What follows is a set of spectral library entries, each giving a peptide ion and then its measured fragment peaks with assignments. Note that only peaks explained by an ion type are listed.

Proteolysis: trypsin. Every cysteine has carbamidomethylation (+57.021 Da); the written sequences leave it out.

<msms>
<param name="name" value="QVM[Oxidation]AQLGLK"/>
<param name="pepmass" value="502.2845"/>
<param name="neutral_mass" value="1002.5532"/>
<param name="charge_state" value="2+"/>
<mz>72.081 84.045 84.081 86.097 101.071 129.102 130.086 147.113 200.139 317.218 358.143 430.304 493.281 629.399 712.437 776.437</mz>
<I>39 11 27 100 15 59 16 41 24 14 21 10 36 21 10 10</I>
<annotation>"V immonium" "Q-NH3 immonium" "K-NH3 immonium" "L/I immonium" "a1" "y1-H2O" "y1-NH3" "y1" "a2" "y3" "b3-NH3" "y4" "precursor-H2O^2" "y6" "y7-CH4SO" "y7"</annotation>
</msms>
Est. probability: 99%

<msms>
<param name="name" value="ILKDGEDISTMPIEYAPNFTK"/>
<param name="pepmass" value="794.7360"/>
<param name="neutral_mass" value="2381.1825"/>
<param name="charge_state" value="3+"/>
<mz>183.149 199.180 201.123 211.144 229.118 248.160 340.187 359.170 527.772 574.287 590.306 606.324 677.363 771.389 840.423 884.469 951.452 953.495 969.467 971.493 1054.540 1072.548 1082.554 1179.604 1185.583 1203.592</mz>
<I>37 10 9 23 8 6 22 6 6 6 42 69 29 22 44 12 8 8 60 10 18 19 23 100 6 23</I>
<annotation>"internal PI-CO" "a2" "internal IS" "internal PI" "internal DI" "y2" "internal PIE" "internal PNF" "b10-H2O^2" "internal PIEYA" "y10^2" "y5" "y6" "b7" "y7" "b8" "y8-H2O" "b9-H2O" "y8" "b9" "b10-H2O" "b10" "y9" "y10" "b11-H2O" "b11"</annotation>
</msms>
Est. probability: 99%

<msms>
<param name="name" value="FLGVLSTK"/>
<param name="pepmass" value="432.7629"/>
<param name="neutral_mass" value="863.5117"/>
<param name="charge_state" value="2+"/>
<mz>72.081 74.061 84.081 86.097 120.081 129.102 130.086 143.118 147.112 171.112 173.128 201.123 233.164 248.160 261.159 270.181 318.180 335.192 448.275 604.366 717.449</mz>
<I>8 2 6 64 100 16 4 5 10 3 3 3 63 7 11 5 2 12 9 50 6</I>
<annotation>"V immonium" "T immonium" "K-NH3 immonium" "L/I immonium" "F immonium" "y1-H2O" "y1-NH3" "internal LG-CO" "y1" "internal LG" "internal LS-CO" "internal LS" "a2" "y2" "b2" "internal LGV" "b3" "y3" "y4" "y6" "y7"</annotation>
</msms>
Est. probability: 99%

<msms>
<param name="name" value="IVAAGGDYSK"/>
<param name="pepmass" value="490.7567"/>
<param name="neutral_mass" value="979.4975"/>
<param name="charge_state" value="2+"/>
<mz>72.081 84.081 86.097 115.087 129.102 130.087 136.076 143.082 143.118 147.113 171.113 185.165 213.160 234.145 284.197 397.208 626.278 697.314 768.351 867.423</mz>
<I>46 21 100 7 42 9 39 7 12 20 9 95 45 8 9 8 19 16 54 7</I>
<annotation>"V immonium" "K-NH3 immonium" "L/I immonium" "internal AA-CO" "y1-H2O" "y1-NH3" "Y immonium" "internal AA" "internal VA-CO" "y1" "internal VA" "a2" "b2" "y2" "b3" "y3" "y6" "y7" "y8" "y9"</annotation>
</msms>
Est. probability: 99%

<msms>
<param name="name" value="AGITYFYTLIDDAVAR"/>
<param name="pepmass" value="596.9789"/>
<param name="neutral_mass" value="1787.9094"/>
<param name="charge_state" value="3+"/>
<mz>136.076 175.119 187.144 201.123 215.138 229.118 237.122 242.149 246.156 265.119 283.144 311.139 343.197 345.225 412.186 416.260 531.289 646.315 759.399 872.494 899.423 973.528 1136.586</mz>
<I>58 24 18 19 18 9 14 8 11 13 12 9 8 12 9 37 41 100 71 20 13 19 11</I>
<annotation>"Y immonium" "y1" "internal IT-CO" "internal ID-CO" "internal IT" "internal ID" "internal TY-CO" "b3" "y2" "internal TY" "internal YF-CO" "internal YF" "b4" "y3" "internal TYF" "y4" "y5" "y6" "y7" "y8" "b8-H2O" "y9" "y10"</annotation>
</msms>
Est. probability: 99%

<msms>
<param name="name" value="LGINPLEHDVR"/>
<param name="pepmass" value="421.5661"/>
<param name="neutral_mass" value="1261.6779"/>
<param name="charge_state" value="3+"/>
<mz>110.071 143.118 171.112 175.120 274.187 433.229 481.741 490.250 526.272 655.313 865.451</mz>
<I>25 89 50 46 100 76 23 36 26 44 57</I>
<annotation>"H immonium" "a2" "b2" "y1" "y2" "y7^2" "y8-NH3^2" "y8^2" "y4" "y5" "y7"</annotation>
</msms>
Est. probability: 99%